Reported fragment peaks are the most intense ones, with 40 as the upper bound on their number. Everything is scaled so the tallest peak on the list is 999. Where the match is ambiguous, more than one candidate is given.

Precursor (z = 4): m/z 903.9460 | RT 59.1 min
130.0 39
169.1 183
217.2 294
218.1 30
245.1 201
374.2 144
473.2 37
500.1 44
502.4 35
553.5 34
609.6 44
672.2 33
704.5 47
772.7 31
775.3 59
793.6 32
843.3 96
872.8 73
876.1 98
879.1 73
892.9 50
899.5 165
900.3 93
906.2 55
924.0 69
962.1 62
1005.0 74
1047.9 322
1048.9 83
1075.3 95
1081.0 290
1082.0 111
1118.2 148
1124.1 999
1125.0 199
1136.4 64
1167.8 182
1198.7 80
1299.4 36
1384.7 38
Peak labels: 502.4 [y4] | 704.5 [y6 +SD] | 775.3 [y7 +A] | 609.6 [y12(2+)] | 879.1 [y16(2+)] | 1047.9 [y28(3+)] | 245.1 [b2 +LM] | 473.2 [b4 +EV] | 672.2 [b11(2+)] | 772.7 [b13(2+) +AE] | 1198.7 [b20(2+)] | 130.0 [y1-17] | 217.2 [a2] | 374.2 [y3 or b3] | 899.5 [prec-18(4+)]
Top candidate: LMEVEQDQRITAEEAISHEWISGNAASDKNIK (90%)
Mods: none
Formula: C153H246N44O55S
Monoisotopic mass: 3611.7526 Da
Mass error: +0.6 ppm
Intensity explained: 33%
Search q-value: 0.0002
Protein: CaM kinase-like vesicle-associated protein (Camkv, Q3UHL1)
Stretches of unproven order: L1-M2, E3-V4, E5-T11, A12-E13, E14-I16, S17-W20, I21-A25, S27-D28, K29-K32

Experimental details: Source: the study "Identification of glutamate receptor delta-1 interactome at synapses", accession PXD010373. Taxonomy: Mus musculus. The study maps proteins that bind the glutamate receptor delta-1 (GluD1) at developing synapses, to explain how it organises inhibitory synapses. GluD1 was immunoprecipitated from synaptic membrane fractions of postnatal day 15 mouse brains in three independent replicates, each compared with a control pull-down using total rabbit IgG. Sample conditions: strain: Swiss; material: brain synaptic membrane fraction; time: postnatal day 15; extract: immunoprecipitation, on-bead tryptic digest. Digestion of the proteins employed trypsin. The instrument in this experiment was Orbitrap Fusion Lumos; ions were fragmented by HCD. The fragment scans are low resolution (about ±0.5 m/z).